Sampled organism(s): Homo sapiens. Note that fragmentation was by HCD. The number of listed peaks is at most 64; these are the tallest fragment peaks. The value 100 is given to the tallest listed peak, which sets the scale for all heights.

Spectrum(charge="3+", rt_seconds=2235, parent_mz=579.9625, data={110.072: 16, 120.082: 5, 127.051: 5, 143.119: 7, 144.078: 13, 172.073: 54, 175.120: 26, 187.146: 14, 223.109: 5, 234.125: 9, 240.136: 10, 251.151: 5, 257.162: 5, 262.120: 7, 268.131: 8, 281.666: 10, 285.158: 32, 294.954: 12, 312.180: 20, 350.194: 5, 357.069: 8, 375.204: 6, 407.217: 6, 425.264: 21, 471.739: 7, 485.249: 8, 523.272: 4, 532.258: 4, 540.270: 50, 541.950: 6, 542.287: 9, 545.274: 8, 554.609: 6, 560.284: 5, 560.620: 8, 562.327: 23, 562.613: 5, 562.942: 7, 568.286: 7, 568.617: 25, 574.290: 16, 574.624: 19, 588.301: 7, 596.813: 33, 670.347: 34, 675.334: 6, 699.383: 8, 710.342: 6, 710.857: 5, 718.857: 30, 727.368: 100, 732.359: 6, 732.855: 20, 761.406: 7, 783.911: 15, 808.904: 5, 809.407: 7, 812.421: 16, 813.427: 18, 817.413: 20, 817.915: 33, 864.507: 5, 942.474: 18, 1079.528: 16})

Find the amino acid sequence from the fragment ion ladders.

The neutral mass of the precursor (m/z 579.9625, 3+) is 1736.866 Da.

The y ladder begins at 19.018 (water plus a proton) and is read from the C-terminus:
y1 175.120: +156.102 = R
y2 312.180: +137.060 = H
y3 425.264: +113.084 = L/I
y4 562.327: +137.063 = H
y5 699.383: +137.056 = H
y6 813.427: +114.044 = N
y7 942.474: +129.047 = E
y8 1079.528: +137.054 = H
Spacing between the final y ion and MH+: 658.34 = an unresolved gap

Here is the b series, read from the N-terminus and starting from a proton (1.007):
b2 172.073: +171.066 = a mass that would fit G + N
b3 285.158: +113.085 = L/I

Given the precursor mass, the b ion at 285.158 and the y ion at 1079.528 break bonds that are 374.19 apart: an unresolved gap

Sequence with mass gaps: [171.066]L[374.19]HENHHLHR. L stands for leucine or isoleucine, which have the same mass.

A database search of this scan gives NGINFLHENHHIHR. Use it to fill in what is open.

The gap of 171.066 is NG, calculated 171.064.
The gap of 374.19 is NFL, calculated 374.195.
Peptide mass: 1736.861 Da (calculated).

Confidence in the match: 99%
Interpreted peaks:
110.072: immonium H
120.082: immonium F
144.078: a2
172.073: b2
175.120: y1
234.125: int NF-CO
251.151: int LH
257.162: a3
262.120: int NF
268.131: b3-NH3
281.666: y4++
285.158: b3
312.180: y2
350.194: y5++
375.204: int INF
407.217: y6++
425.264: y3
471.739: y7++
485.249: y11+++
540.270: y8++
541.950: y13+++
542.287: y13+++ iso1
562.327: y4
574.290: precursor-NH3+++
574.624: precursor-NH3+++ iso1
588.301: y9-NH3++
596.813: y9++
670.347: y10++
699.383: y5
718.857: y11-NH3++
727.368: y11++
783.911: y12++
812.421: y13++
813.427: y6
942.474: y7
1079.528: y8